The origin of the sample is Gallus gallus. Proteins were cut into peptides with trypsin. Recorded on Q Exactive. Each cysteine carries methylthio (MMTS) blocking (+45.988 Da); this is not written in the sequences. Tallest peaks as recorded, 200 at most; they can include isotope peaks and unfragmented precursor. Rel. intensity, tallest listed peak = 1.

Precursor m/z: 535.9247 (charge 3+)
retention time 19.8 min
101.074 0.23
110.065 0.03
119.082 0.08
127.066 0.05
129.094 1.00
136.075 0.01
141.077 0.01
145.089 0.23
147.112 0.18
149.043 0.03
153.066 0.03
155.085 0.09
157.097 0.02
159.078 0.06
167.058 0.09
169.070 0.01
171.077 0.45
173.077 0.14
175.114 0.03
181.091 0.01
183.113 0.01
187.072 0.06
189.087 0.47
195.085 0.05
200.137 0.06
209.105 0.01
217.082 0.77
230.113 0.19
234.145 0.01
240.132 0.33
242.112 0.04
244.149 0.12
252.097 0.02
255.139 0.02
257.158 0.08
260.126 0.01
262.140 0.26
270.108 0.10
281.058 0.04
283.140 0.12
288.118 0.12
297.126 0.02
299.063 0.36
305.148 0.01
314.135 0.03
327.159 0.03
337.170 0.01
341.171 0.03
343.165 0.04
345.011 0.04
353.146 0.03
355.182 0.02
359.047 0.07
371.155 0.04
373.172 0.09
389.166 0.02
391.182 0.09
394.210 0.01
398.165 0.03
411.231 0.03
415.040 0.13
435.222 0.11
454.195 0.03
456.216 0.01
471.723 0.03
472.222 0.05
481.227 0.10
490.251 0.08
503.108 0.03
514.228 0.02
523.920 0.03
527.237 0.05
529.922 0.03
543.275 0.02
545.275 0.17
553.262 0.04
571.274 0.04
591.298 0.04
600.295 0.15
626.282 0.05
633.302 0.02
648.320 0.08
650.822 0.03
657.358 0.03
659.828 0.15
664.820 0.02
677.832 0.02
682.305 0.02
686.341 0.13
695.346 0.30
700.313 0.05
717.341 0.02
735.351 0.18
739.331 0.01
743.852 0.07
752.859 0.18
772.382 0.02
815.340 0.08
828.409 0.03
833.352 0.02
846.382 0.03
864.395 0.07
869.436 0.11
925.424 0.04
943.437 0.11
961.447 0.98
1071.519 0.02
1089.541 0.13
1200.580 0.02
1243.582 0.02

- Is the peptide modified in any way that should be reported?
  None.

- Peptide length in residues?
  The peptide is 15 residues long.

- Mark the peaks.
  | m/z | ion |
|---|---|
| 147.112 | y1 |
| 159.078 | internal-GT |
| 187.072 | internal-DA |
| 189.087 | a2 |
| 217.082 | b2 |
| 230.113 | internal-TQ |
| 260.126 | a3 |
| 262.140 | y2 |
| 270.108 | b3-H2O |
| 288.118 | b3 |
| 314.135 | internal-PES |
| 371.155 | b4-H2O |
| 373.172 | y3-H2O |
| 389.166 | b4 |
| 391.182 | y3 |
| 472.222 | y9-H2O 2+ |
| 481.227 | y9 2+ |
| 490.251 | y4 |
| 529.922 | p-H2O 3+ |
| 545.275 | y10 2+ |
| 571.274 | internal-PESGTV |
| 591.298 | y5 |
| 600.295 | y11-H2O 2+ |
| 648.320 | y6 |
| 650.822 | y12-H2O 2+ |
| 659.828 | y12 2+ |
| 686.341 | y13-H2O 2+ |
| 695.346 | y13 2+ |
| 717.341 | y7-H2O |
| 735.351 | y7 |
| 743.852 | y14-H2O 2+ |
| 752.859 | y14 2+ |
| 846.382 | y8-H2O |
| 864.395 | y8 |
| 943.437 | y9-H2O |
| 961.447 | y9 |
| 1089.541 | y10 |
| 1200.580 | y11-NH3 |

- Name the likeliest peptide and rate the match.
  - TDATQKPESGTVEDK | 99%

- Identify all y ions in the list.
  y1, y2, y3, y4, y5, y6, y7, y8, y9, y10, y12, y13 and y14.

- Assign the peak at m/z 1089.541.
  m/z 1089.541 is due to y10, that is, the last 10 residues (KPESGTVEDK), charge 1+.